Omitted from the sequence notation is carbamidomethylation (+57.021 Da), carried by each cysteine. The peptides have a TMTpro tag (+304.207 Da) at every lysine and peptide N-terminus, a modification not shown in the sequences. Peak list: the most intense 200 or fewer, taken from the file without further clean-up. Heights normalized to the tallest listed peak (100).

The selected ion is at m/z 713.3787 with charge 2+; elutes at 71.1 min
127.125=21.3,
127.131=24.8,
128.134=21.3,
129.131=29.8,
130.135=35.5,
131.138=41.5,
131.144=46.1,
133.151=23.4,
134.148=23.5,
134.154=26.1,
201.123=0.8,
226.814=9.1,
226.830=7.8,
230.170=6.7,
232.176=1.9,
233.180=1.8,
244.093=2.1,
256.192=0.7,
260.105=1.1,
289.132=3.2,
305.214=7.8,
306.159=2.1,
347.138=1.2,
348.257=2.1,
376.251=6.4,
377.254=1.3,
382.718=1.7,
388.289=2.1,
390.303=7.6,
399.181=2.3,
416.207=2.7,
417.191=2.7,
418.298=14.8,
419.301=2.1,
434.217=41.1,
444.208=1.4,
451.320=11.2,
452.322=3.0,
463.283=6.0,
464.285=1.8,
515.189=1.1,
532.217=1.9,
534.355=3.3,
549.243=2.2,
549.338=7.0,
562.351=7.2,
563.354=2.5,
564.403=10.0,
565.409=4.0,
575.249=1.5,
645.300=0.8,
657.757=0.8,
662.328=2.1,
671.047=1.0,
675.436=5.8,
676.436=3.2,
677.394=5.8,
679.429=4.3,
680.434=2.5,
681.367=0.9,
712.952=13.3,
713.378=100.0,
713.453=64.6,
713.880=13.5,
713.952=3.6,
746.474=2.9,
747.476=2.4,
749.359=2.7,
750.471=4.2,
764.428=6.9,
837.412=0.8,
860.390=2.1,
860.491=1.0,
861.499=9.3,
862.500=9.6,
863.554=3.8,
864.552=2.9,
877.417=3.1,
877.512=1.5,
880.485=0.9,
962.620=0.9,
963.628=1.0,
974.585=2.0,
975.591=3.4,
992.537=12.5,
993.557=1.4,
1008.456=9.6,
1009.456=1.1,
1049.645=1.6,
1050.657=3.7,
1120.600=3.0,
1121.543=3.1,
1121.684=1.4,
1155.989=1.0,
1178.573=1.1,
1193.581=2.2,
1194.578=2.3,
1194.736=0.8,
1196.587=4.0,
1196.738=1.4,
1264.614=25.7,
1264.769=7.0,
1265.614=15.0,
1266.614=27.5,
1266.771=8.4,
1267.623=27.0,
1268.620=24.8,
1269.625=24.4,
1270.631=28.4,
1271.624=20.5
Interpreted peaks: 306.159 y2 +MR, 434.217 y3 +Q, 549.243 y4 +D, 662.328 y5 +L, 749.359 y6 +S, 877.417 y7 +Q, 1008.456 y8 +M, 418.298 b1 +L, 549.338 b2 +M, 677.394 b3 +Q, 764.428 b4 +S, 877.512 b5 +L, 992.537 b6 +D, 1120.600 b7 +Q, 289.132 y2-NH3, 416.207 y3-H2O, 417.191 y3-NH3, 532.217 y4-NH3, 645.300 y5-NH3, 860.390 y7-NH3, 860.491 b5-NH3, 390.303 a1, 713.378 precursor²⁺, 347.138 internal MQS, 444.208 internal QSLD, 305.214 intact tag, 127.125 reporter ion, 127.131 reporter ion, 128.134 reporter ion, 129.131 reporter ion, 130.135 reporter ion, 131.138 reporter ion, 131.144 reporter ion, 133.151 reporter ion, 134.148 reporter ion, 134.154 reporter ion, 419.301 b1 13C, 713.880 precursor²⁺ 13C, 1009.456 y8 13C
Likeliest peptide: LMQSLDQMR
Confidence: near certain
Other contenders: none in contention
Modifications: only the fixed ones
Calculated mass: 1424.7440 Da
Error: -0.8 ppm
Share of listed intensity explained: 54%
Cleavages seen: 7 of 8
Protein: Nucleotide sugar epimerase/dehydratase (wbpM, Q6MMD5)
Position in protein: 593-601
Stretches of unproven order: M8-R9
Probably mixed in: ASVLADIK, 2+, precursor 712.95. Ions: 451.320 y1, 463.283 b2, 562.351 b3, 564.403 y2, 675.436 b4, 679.429 y3, 746.474 b5, 750.471 y4, 861.499 b6, 863.554 y5, 962.620 y6, 974.585 b7, 1049.645 y7

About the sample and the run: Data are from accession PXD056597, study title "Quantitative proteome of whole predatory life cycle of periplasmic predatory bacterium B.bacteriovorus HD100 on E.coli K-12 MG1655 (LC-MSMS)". organism=Bdellovibrio bacteriovorus HD100. Conditions of this sample: strain: HD100 and K-12 MG1655; material: cell pellet; genotype: wild type; medium: Ca/HEPES buffer. The proteins had been digested by trypsin. The mass spectrometer was Orbitrap Fusion Lumos.